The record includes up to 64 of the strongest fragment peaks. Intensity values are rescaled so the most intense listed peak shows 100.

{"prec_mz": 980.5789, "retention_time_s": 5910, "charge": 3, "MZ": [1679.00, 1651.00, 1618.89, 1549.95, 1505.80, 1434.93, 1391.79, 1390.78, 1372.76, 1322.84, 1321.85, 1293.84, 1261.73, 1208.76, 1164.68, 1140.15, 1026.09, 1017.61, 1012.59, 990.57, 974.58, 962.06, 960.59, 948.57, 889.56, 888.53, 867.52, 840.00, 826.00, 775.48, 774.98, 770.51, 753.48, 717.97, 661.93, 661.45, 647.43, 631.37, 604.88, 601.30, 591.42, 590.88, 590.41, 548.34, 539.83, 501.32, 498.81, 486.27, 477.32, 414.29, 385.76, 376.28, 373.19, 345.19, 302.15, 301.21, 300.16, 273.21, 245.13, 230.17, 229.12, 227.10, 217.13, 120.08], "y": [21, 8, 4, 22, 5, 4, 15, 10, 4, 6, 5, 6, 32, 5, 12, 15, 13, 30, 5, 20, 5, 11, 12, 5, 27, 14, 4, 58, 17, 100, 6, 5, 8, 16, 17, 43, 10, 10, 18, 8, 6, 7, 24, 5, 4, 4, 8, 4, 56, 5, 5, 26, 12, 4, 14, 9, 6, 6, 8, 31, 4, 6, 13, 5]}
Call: [TMT6plex]-ALSIRPEVLILDEPFGALDAITK[TMT6plex]
Conf.: very high
Modified residues: a TMT 6/10/11-plex tag on the N-terminus and a TMT 6/10/11-plex tag on K23; Elemental formula: C130[13C]8H229N29[15N]2O38; Mass error: -0.0 ppm; Explained intensity: 92%; Bond coverage: 19 of 22; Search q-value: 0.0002; Observed mass: 2938.715 Da; Order taken from the database: I4-R5, P6-E7, L18-D19
Peaks accounted for: immonium F at 120.08, PF-CO internal at 217.13, PE internal at 227.10, EV internal at 229.12, intact tag at 230.17, PF internal at 245.13, a1 at 273.21, ALD internal at 300.16, b1 at 301.21, PFG internal at 302.15, PFGA internal at 373.19, y1 at 376.28, b5^2+ at 385.76, b2 at 414.29, y2 at 477.32, PFGAL internal at 486.27, b7^2+ at 498.81, b3 at 501.32, b8-NH3^2+ at 539.83, b8^2+ at 548.34, y3 at 590.41, y3 isotope at 591.42, PFGALD internal at 601.30, b9^2+ at 604.88, y10^2+ at 631.37, y4 at 661.45, b11^2+ at 717.97, b5-NH3 at 753.48, b5 at 770.51, b12^2+ at 775.48, b13^2+ at 840.00, b14^2+ at 888.53, y6 at 889.56, y7 at 960.59, b15^2+ at 962.06, precursor-H2O^3+ at 974.58, b16^2+ at 990.57, y8 at 1017.61, b17^2+ at 1026.09, b19^2+ at 1140.15, y9 at 1164.68, b9 at 1208.76, y10 at 1261.73, a10 at 1293.84, b10 at 1321.85, b10 isotope at 1322.84, y11-H2O at 1372.76, y11 at 1390.78, y11 isotope at 1391.79, b11 at 1434.93, y12 at 1505.80, b12 at 1549.95, y13 at 1618.89, a13 at 1651.00, b13 at 1679.00

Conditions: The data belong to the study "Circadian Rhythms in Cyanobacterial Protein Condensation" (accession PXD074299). The sample was sourced from Synechococcus elongatus PCC 7942 = FACHB-805. Sample conditions: strain: PCC 7942; time: dawn; extract: soluble supernatant fraction. Digestion enzyme: trypsin. Mass spectrometer: Orbitrap Fusion Lumos. Fragmentation method: HCD.